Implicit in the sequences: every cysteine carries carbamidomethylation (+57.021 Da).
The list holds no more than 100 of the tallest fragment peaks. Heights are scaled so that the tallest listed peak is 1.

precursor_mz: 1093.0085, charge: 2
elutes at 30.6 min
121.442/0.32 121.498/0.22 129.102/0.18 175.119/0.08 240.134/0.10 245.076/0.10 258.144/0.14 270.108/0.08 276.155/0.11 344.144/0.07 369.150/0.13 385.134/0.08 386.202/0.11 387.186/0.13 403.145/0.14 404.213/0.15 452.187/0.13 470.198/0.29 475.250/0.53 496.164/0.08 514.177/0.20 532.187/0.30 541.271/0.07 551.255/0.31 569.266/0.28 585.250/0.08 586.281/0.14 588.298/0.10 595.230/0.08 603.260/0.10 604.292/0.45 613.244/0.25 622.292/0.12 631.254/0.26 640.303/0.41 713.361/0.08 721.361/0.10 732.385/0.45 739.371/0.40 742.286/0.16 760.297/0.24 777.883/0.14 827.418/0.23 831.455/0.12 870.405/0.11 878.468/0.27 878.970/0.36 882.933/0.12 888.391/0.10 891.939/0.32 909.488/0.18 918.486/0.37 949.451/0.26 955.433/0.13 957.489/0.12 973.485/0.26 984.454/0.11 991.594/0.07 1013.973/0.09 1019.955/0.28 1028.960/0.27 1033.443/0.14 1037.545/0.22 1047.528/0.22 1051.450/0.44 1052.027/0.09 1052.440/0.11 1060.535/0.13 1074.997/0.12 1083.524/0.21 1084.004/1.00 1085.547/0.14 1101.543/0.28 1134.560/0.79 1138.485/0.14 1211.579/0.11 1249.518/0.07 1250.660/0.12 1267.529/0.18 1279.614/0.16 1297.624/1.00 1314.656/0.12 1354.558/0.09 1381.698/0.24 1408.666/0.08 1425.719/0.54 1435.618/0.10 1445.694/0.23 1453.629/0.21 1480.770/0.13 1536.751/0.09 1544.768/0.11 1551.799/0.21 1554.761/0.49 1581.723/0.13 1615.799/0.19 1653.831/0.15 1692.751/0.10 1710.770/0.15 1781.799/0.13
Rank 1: GTEDEVEKYSESVKEAQEK
Confidence: 0.99
Runners-up: none in contention
Molecular formula: C91H145N23O39 | Explained intensity: 62% | Bonds covered: 17 of 18 | Source protein: Tropomyosin beta chain (TPM2, P07951) | Location: 52-70 | Taxon: Homo sapiens | Observed mass: 2184.002 Da | Stretches of unproven order: G1-T2
Peaks accounted for:
276.155  y2
404.213  y3
475.250  y4
604.292  y5
732.385  y6
831.455  y7
918.486  y8
1047.528  y9
1134.560  y10
1297.624  y11
1425.719  y12
713.361  y12^2+
1554.761  y13
777.883  y13^2+
1653.831  y14
827.418  y14^2+
891.939  y15^2+
949.451  y16^2+
1013.973  y17^2+
403.145  b4
532.187  b5
631.254  b6
760.297  b7
888.391  b8
1051.450  b9
1138.485  b10
1267.529  b11
1354.558  b12
1453.629  b13
1581.723  b14
1710.770  b15
1781.799  b16
955.433  b17^2+
1019.955  b18^2+
129.102  y1-H2O
258.144  y2-H2O
386.202  y3-H2O
387.186  y3-NH3
586.281  y5-H2O
1279.614  y11-H2O
1536.751  y13-H2O
882.933  y15-H2O^2+
270.108  b3-H2O
385.134  b4-H2O
514.177  b5-H2O
613.244  b6-H2O
742.286  b7-H2O
1033.443  b9-H2O
1249.518  b11-H2O
1435.618  b13-H2O
1692.751  b15-H2O
603.260  a6
1084.004  p-H2O^2+
245.076  ED internal
344.144  DEV internal
Probable second peptide in the scan: SGSHTVAVMNVGAPAAGM(ox)NAAVR, charge 2, m/z 1092.54; its peaks: y1 175.119, b4 369.150, b5 470.198, b6 569.266, b7 640.303, b8 739.371, y10 973.485, b10 984.454, b11 1083.524, y12 1101.543, b13 1211.579, y14 1314.656, y15 1445.694, y16 1544.768, y17 1615.799

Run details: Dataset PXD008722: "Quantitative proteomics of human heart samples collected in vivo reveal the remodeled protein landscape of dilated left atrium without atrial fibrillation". The specimen is from Homo sapiens. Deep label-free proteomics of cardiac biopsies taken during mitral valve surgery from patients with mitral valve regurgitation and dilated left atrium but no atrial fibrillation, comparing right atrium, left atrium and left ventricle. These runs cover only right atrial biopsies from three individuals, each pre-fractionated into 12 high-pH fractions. Sample conditions: material: right atrium biopsy; clinical group: mitral valve regurgitation; fraction: 12. Digestion: trypsin. MS/MS on Q Exactive, fragmentation by HCD.